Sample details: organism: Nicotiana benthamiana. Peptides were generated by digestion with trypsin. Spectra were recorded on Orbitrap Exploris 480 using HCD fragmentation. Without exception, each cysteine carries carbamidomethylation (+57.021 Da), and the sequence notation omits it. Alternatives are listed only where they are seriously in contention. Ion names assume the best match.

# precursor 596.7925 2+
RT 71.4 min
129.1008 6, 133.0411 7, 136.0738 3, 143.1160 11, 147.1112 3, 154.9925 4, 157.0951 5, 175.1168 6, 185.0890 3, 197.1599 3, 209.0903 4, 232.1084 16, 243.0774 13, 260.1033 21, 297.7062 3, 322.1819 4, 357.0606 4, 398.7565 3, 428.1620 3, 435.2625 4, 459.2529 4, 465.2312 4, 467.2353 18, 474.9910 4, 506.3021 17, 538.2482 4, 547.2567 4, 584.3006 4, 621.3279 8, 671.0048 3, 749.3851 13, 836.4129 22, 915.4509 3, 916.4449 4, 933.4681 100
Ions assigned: 933.4681 [y(8)], 836.4129 [y(7)], 260.1033 [b(2)], 467.2353 [y(8)(2+)], 506.3021 [y(4)], 232.1084 [a(2)], 749.3851 [y(6)], 621.3279 [y(5)], 133.0411 [imm C(cam)], 175.1168 [y(1)], 157.0951 [internal-PS-28], 916.4449 [y(8)-17], 547.2567 [y(9)(2+)], 322.1819 [y(2)], 538.2482 [y(9)-18(2+)], 435.2625 [y(3)], 185.0890 [internal-PS], 915.4509 [y(8)-18]
Interpretation: VCPSQDALFR [99%]
PTMs: only the fixed ones | Calculated monoisotopic mass: 1191.5706 Da | Precursor mass error: -0.2 ppm | Explained intensity: 77% | Bond coverage: 9 of 9 | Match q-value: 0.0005 | Neutral mass: 1191.570 Da